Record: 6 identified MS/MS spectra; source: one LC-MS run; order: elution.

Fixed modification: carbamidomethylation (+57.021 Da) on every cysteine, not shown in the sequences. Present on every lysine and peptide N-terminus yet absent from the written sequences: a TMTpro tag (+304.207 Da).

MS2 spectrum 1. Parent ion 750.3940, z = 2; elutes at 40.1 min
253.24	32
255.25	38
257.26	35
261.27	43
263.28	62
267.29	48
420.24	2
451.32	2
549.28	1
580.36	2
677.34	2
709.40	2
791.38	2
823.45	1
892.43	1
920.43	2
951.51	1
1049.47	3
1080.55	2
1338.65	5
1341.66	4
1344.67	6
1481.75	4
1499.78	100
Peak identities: 451.32 = y1, 580.36 = y2, 709.40 = y3, 823.45 = y4, 951.51 = y5, 1080.55 = y6, 420.24 = b1, 549.28 = b2, 677.34 = b3, 791.38 = b4, 920.43 = b5, 1049.47 = b6, 892.43 = a5, 1499.78 = precursor
Match: DEQNEEK
Certainty: good, 90%
Precursor mass error: -1.7 ppm | Share of listed intensity explained: 30%

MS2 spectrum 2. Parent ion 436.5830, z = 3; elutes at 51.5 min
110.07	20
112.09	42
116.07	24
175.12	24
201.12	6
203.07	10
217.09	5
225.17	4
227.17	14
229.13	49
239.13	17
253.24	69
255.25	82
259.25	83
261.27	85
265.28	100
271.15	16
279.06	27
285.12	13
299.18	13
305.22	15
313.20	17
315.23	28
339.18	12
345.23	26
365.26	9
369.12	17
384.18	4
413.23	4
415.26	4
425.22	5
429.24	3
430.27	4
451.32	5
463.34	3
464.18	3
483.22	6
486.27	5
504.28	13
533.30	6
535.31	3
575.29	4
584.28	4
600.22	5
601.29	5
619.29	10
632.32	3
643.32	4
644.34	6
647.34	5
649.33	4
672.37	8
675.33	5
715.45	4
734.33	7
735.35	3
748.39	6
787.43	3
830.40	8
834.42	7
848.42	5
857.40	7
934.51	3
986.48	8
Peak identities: 175.12 = y1, 504.28 = y4, 619.29 = y5, 734.33 = y6, 486.27 = y4-H2O, 601.29 = y5-H2O, 830.40 = y7-NH3, 787.43 = b4-NH3, 305.22 = cleaved tag
Match: RLDDESIR
Certainty: good, 90%
Precursor mass error: +8.1 ppm | Share of listed intensity explained: 9%

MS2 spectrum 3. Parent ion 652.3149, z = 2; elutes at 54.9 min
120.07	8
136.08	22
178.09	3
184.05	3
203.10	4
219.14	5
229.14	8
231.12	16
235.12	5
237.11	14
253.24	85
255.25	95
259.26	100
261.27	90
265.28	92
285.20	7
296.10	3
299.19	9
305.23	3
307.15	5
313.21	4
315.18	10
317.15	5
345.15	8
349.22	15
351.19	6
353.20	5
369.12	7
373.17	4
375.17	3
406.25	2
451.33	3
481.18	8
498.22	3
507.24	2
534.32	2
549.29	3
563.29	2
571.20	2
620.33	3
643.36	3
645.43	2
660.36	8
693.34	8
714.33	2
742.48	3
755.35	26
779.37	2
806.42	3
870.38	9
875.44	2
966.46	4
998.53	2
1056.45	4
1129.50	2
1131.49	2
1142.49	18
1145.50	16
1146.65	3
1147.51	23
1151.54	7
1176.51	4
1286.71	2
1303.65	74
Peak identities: 498.22 = y3, 755.35 = y6, 870.38 = y7, 549.29 = b2, 693.34 = b4, 806.42 = b5, 966.46 = b6, 1129.50 = b7, 481.18 = y3-NH3, 136.08 = immonium Y
Match: EDSGICYR
Certainty: good, 90%
Precursor mass error: -3.6 ppm | Share of listed intensity explained: 10%

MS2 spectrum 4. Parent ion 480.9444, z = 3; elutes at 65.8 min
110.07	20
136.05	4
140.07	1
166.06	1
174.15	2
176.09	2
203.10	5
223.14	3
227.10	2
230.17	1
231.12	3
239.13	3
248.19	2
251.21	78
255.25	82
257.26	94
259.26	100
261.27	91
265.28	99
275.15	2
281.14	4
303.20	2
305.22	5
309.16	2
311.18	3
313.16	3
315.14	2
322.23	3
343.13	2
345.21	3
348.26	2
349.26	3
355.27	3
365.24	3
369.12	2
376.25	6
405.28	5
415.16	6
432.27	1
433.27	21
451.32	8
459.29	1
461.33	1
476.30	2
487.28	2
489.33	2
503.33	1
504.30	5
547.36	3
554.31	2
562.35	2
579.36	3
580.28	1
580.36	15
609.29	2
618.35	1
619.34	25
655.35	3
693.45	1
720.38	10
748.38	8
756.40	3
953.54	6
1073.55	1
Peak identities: 451.32 = y1, 580.36 = y2, 693.45 = y3, 433.27 = b1, 504.30 = b2, 619.34 = b3, 748.38 = b4, 562.35 = y2-H2O, 487.28 = b2-NH3, 405.28 = a1, 305.22 = cleaved tag
Match: QADEIEK
Certainty: good, 90%
Precursor mass error: -0.2 ppm | Share of listed intensity explained: 13% | Protein match: Actin-related protein 2/3 complex subunit 4 (Arpc4, A0A8C2N0Y5)

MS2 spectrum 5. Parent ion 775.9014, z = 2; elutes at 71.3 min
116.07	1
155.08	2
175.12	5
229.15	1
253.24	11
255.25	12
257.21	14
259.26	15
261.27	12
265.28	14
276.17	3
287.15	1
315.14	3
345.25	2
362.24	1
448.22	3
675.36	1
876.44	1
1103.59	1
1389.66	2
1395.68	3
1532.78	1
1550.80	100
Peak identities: 175.12 = y1, 276.17 = y2, 448.22 = y4, 876.44 = y8, 362.24 = b1, 675.36 = b4, 1103.59 = b8, 1550.80 = precursor
Match: GPSELTVDGDTR
Certainty: good, 90%
Precursor mass error: -1.7 ppm | Share of listed intensity explained: 55%

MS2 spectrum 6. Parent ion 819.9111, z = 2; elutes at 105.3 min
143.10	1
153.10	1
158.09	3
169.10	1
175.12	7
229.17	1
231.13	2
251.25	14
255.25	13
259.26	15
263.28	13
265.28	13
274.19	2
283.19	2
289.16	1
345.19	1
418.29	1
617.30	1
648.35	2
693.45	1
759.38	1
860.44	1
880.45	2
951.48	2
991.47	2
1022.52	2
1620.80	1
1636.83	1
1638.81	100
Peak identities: 175.12 = y1, 274.19 = y2, 617.30 = y5, 759.38 = y7, 860.44 = y8, 991.47 = y9, 418.29 = b1, 648.35 = b3, 880.45 = b5, 951.48 = b6, 1022.52 = b7, 158.09 = y1-NH3, 1638.81 = precursor
Match: IDDMTAAPMDVR
Certainty: good, 90%
Precursor mass error: -0.1 ppm | Share of listed intensity explained: 60%

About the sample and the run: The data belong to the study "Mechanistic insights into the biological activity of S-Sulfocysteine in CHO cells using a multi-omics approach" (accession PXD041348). The biological material was derived from Cricetulus griseus. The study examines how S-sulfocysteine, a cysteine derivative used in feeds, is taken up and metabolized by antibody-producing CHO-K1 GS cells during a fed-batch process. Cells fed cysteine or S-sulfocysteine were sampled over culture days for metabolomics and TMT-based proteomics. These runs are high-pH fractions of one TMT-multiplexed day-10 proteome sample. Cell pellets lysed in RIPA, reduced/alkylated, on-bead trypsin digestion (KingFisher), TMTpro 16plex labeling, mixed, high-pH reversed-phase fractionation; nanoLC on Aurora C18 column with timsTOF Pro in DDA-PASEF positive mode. Experimental condition: run type: fraction series; strain: CHO-K1 GS; material: cells; extract: tryptic peptides, high pH reversed-phase fraction; fraction: fraction 1. Digestion enzyme: trypsin. Mass spectrometer: timsTOF Pro.